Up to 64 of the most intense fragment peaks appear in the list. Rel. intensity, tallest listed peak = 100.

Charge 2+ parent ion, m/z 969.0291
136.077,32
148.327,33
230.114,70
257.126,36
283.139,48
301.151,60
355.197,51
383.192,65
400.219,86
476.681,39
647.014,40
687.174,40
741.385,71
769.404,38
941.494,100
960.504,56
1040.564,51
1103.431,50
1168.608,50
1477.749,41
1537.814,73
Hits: {"QTAVLQQQVTVNTEELK(+8)": "good"}
Modifications: a heavy SILAC label on K17; Theoretical neutral mass: 1936.0357 Da; Matched intensity: 68%; Bonds covered: 7 of 16; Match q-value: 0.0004; Taxon: Homo sapiens
Interpreted peaks:
136.077,32 <unknown>
148.327,33 <unknown>
230.114,70 <b2>
257.126,36 <unknown>
283.139,48 <b3-H2O>
301.151,60 <b3>
355.197,51 <unknown>
383.192,65 <b4-NH3>
400.219,86 <b4>
476.681,39 <unknown>
647.014,40 <unknown>
687.174,40 <unknown>
741.385,71 <y6>
769.404,38 <y13++>
941.494,100 <y8>
960.504,56 <parent-NH3++>
1040.564,51 <y9>
1103.431,50 <unknown>
1168.608,50 <y10>
1477.749,41 <unknown>
1537.814,73 <y13>

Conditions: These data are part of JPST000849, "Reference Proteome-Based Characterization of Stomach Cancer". Sample origin: Homo sapiens. Recorded for this sample: strain: SNU-1; material: cells; health: stomach cancer; fraction: fraction 7. Protease for the digest: trypsin. The instrument was Q Exactive, and the fragmentation method was HCD.